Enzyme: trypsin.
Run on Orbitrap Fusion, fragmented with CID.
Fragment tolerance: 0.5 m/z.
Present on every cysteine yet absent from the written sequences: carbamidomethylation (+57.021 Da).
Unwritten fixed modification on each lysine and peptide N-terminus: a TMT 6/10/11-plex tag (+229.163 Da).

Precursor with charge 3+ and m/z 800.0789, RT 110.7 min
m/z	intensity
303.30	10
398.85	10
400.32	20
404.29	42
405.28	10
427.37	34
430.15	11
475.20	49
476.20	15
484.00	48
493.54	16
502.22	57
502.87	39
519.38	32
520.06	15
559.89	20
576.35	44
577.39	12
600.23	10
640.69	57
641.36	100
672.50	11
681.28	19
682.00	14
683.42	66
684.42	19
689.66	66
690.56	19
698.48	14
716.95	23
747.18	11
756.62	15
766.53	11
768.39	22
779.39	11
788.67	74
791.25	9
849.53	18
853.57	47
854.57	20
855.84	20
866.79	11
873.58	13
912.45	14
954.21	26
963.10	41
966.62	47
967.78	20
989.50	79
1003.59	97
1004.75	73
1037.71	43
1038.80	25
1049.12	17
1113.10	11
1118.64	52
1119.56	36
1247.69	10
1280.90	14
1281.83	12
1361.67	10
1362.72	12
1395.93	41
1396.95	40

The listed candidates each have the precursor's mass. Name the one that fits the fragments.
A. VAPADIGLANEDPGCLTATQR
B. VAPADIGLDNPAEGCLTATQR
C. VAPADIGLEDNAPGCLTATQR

VAPADIGLANEDPGCLTATQR, candidate A.

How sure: near certain, 99%
Peak assignments:
- 303.30: y2
- 404.29: y3
- 475.20: y4
- 576.35: y5
- 849.53: y7
- 1003.59: y9
- 1118.64: y10
- 559.89: y10++
- 1247.69: y11
- 1361.67: y12
- 681.28: y12++
- 716.95: y13++
- 400.32: b2
- 683.42: b5
- 398.85: b6++
- 853.57: b7
- 966.62: b8
- 1037.71: b9
- 1280.90: b11
- 641.36: b11++
- 1395.93: b12
- 698.48: b12++
- 747.18: b13++
- 855.84: b15++
- 912.45: b16++
- 766.53: b14-H2O++
- 672.50: y12-H2O++ or y6-NH3
- 689.66: b12-H2O++ or y6
- 405.28: y3 M+1
- 476.20: y4 M+1
- 577.39: y5 M+1
- 684.42: b5 M+1
- 854.57: b7 M+1
- 967.78: b8 M+1
- 1004.75: y9 M+1
- 1038.80: b9 M+1
- 1119.56: y10 M+1
- 1281.83: b11 M+1
- 1396.95: b12 M+1